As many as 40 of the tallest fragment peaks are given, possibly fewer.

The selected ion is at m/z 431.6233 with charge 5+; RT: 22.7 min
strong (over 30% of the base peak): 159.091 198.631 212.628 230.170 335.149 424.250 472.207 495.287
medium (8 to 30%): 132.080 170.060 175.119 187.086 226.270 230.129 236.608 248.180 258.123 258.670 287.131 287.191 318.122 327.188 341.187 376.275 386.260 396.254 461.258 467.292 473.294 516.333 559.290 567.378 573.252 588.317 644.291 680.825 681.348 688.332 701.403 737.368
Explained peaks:
  175.119 y1
  335.149 y2
  472.207 y3
  236.608 y3^2
  573.252 y4
  287.131 y4^2
  644.291 y5
  680.825 y9^2
  737.368 y10^2
  287.191 b1
  424.250 b2
  212.628 b2^2
  495.287 b3
  341.187 b4^2
  461.258 b8^3
  318.122 y2-NH3
  396.254 a2
  467.292 a3
  230.129 internal AW-CO
  258.123 internal AW
  473.294 internal K[TMT6plex]D
  588.317 internal K[TMT6plex]DD
  701.403 internal LK[TMT6plex]DD
  159.091 immonium W
  230.170 intact tag
Proposed peptide: [TMT6plex]-GHAWLK[TMT6plex]DDEATHC[Carbamidomethyl]R
Probability correct: 99%
Other candidates: none
PTMs: a TMT 6/10/11-plex tag on the N-terminus, a TMT 6/10/11-plex tag on K6 and carbamidomethylation on C13
Elemental formula: C87[13C]8H146N26[15N]2O27S
Calculated monoisotopic mass: 2153.0842 Da
Error: -1.9 ppm
Explained intensity: 70%
Source protein: RUN and FYVE domain-containing protein 1 (RUFY1, Q96T51)
Protein positions: 636-649
Measured neutral mass: 2153.080 Da
Order taken from the database: K6-D8

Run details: The sample is from Homo sapiens. Enzyme used for proteolysis: trypsin. Measured on Orbitrap Fusion (HCD).